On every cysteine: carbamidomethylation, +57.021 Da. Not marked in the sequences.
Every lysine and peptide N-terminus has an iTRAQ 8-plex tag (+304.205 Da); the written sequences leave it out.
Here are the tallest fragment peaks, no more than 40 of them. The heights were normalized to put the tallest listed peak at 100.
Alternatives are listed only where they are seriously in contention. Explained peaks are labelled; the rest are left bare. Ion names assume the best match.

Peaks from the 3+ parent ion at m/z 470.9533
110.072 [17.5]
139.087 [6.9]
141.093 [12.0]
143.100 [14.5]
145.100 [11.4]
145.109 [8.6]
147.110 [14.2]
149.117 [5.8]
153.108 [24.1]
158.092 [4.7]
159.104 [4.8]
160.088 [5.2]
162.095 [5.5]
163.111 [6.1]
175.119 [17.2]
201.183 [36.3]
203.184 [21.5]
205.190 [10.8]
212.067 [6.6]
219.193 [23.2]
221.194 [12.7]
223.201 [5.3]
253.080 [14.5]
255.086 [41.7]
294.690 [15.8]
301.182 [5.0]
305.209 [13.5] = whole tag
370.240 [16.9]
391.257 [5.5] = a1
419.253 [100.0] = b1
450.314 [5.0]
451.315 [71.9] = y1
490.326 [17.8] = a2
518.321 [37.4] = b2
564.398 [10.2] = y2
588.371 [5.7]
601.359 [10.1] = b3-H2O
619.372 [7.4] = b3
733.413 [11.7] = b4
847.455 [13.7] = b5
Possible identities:
  NVTNNLK (0.99)
Chemical formula: C47[13C]14H107N17[15N]2O18; Matched intensity: 44%; Bonds covered: 6 of 6; Observed mass: 1409.838 Da

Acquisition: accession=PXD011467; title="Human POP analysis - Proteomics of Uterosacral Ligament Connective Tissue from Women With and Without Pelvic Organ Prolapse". Derived from Homo sapiens. The digestion used trypsin. The experiment used Q Exactive as its mass spectrometer.